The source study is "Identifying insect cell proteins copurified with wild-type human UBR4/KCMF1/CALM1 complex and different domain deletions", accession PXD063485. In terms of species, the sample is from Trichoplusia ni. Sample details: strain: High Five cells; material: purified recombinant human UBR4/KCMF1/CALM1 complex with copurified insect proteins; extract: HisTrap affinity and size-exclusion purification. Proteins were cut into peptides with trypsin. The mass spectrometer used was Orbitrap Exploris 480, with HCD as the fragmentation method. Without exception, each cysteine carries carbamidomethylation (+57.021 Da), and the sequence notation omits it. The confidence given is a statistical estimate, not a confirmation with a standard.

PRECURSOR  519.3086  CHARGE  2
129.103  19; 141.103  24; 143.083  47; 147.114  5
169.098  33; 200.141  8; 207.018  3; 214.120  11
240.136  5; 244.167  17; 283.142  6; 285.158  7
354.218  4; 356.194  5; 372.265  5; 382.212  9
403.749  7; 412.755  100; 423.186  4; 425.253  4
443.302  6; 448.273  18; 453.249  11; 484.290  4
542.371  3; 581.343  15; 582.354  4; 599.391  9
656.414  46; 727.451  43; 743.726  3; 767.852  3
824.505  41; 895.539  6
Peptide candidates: {"AAAPAGGVAKPK": 0.99}
Chemical formula: C46H80N14O13 | Precursor error: -0.3 ppm | Bonds covered: 10 of 11 | Species: Trichoplusia ni | Neutral mass: 1036.603 Da | Termini: one end was not made by the enzyme | Order taken from the database: none
Ions assigned:
y1 147.114
y2 244.167
y3 372.265
y4 443.302
y5 542.371
y6 599.391
y7 656.414
y8 727.451
y9 824.505
y9++ 412.755
y10 895.539
y10++ 448.273
b2 143.083
b3 214.120
b5 382.212
y1-H2O 129.103
a5 354.218
int. AP-CO 141.103
int. AP 169.098
int. AK 200.141
int. AAP 240.136
int. PAGG 283.142
int. AGGV 285.158
int. PAGGVA 453.249